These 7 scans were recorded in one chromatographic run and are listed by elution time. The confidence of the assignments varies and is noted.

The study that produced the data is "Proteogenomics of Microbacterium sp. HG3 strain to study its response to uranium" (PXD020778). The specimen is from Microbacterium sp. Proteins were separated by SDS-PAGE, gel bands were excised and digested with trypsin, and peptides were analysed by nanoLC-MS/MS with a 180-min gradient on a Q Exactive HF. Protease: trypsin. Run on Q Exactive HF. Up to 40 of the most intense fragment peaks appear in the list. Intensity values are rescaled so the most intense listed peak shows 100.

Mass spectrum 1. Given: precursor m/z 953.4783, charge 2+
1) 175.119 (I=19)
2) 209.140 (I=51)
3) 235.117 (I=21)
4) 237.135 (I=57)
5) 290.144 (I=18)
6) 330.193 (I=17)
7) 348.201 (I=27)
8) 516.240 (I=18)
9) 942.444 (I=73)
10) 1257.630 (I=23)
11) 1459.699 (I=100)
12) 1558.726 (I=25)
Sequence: LPHVSDTTLPTEVPEDR
Confidence: probable
Could also be: -
PTMs: none; Error: -3.1 ppm
Peaks accounted for:
- 175.12: y1
- 290.14: y2
- 516.24: y4
- 942.44: y8
- 1257.63: y11
- 1459.70: y13
- 348.20: b3
- 330.19: b3-H2O
- 209.14: HV-CO internal
- 235.12: PH internal
- 237.14: HV internal

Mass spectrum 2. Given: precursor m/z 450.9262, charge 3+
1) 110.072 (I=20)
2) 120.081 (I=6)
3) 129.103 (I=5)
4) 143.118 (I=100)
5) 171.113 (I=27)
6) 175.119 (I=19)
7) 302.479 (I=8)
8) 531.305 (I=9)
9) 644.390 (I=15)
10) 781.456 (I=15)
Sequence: GIVAGTAHLVAWR
Confidence: probable
Could also be: -
PTMs: none; Error: -0.0 ppm
Peaks accounted for:
- 175.12: y1
- 531.31: y4
- 644.39: y5
- 781.46: y6
- 171.11: b2
- 143.12: a2
- 110.07: imm. H

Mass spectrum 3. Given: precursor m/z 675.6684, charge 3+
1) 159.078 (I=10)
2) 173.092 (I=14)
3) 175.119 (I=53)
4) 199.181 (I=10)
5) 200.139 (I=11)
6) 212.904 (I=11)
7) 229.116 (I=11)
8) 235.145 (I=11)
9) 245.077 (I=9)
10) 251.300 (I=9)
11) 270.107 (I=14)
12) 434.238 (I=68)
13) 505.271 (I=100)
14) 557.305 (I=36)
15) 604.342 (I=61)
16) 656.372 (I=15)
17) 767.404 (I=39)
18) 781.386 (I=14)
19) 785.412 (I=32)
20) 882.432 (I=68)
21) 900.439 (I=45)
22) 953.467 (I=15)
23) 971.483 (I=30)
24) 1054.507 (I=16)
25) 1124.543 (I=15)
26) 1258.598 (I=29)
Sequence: SRVVDVEDATADYVASATR
Confidence: secure
Could also be: -
PTMs: none; Error: +1.1 ppm
Peaks accounted for:
- 175.12: y1
- 434.24: y4
- 505.27: y5
- 604.34: y6
- 767.40: y7
- 882.43: y8
- 953.47: y9
- 1054.51: y10
- 557.31: b5
- 656.37: b6
- 785.41: b7
- 900.44: b8
- 971.48: b9
- 1258.60: b12
- 159.08: AS internal
- 173.09: AT internal
- 229.12: VE internal
- 245.08: ED internal

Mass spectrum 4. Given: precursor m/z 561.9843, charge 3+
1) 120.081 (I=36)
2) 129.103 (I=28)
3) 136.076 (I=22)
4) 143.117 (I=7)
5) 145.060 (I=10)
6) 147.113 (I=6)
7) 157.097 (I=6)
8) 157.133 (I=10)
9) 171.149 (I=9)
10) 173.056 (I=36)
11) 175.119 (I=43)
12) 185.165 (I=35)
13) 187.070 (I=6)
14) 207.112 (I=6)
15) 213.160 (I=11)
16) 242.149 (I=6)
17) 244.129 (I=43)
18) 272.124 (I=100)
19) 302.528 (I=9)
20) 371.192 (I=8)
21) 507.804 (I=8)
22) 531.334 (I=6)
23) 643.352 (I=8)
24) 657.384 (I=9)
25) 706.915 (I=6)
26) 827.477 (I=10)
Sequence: DGVVLADGLAIESLRR
Confidence: uncertain
Could also be: DGVVIADGLAIESLRR, uncertain
Peaks accounted for for the leading candidate:
- 175.12: y1
- 531.33: y4
- 507.80: y9++
- 657.38: y12++
- 706.92: y13++
- 173.06: b2
- 272.12: b3
- 371.19: b4
- 643.35: y5-NH3
- 827.48: y7-NH3
- 145.06: a2
- 244.13: a3
- 129.10: GV-CO internal
- 157.10: GV internal
- 185.17: VL-CO internal
- 187.07: AD internal
- 213.16: VL internal
- 242.15: GLA internal

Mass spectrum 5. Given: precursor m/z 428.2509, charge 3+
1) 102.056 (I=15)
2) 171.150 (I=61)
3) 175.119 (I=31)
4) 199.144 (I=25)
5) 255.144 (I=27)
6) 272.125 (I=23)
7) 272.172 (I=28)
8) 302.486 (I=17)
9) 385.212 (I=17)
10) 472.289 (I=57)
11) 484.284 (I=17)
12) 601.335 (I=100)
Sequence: VVVGDLVESLPR
Confidence: probable
Could also be: -
PTMs: none; Error: +1.3 ppm
Peaks accounted for:
- 175.12: y1
- 272.17: y2
- 472.29: y4
- 601.34: y5
- 199.14: b2
- 255.14: y2-NH3
- 171.15: a2
- 272.13: VGD internal
- 385.21: VGDL internal
- 102.06: imm. E

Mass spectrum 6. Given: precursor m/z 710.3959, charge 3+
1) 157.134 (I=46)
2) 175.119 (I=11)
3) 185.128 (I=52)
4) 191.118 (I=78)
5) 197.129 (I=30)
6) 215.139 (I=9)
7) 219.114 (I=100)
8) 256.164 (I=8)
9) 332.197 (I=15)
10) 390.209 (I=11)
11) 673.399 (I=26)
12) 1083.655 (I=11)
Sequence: FAIAETEQRPTVLGLIASGR
Confidence: probable
Could also be: -
PTMs: none; Error: +0.9 ppm
Peaks accounted for:
- 175.12: y1
- 390.21: y4
- 673.40: y7
- 1083.66: y11
- 219.11: b2
- 332.20: b3
- 191.12: a2
- 157.13: AI-CO internal
- 185.13: AI internal
- 256.16: AIA internal

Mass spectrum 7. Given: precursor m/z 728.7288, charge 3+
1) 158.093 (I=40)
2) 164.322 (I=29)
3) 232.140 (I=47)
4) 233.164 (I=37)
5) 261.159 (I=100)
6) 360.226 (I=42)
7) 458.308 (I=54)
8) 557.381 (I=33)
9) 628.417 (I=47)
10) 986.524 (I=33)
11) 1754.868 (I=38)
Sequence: LFVLDPWLDVDQDAVLLGR
Confidence: probable
Could also be: -
PTMs: none; Error: +0.9 ppm
Peaks accounted for:
- 232.14: y2
- 458.31: y4
- 557.38: y5
- 628.42: y6
- 986.52: y9
- 261.16: b2
- 360.23: b3
- 158.09: y1-NH3
- 233.16: a2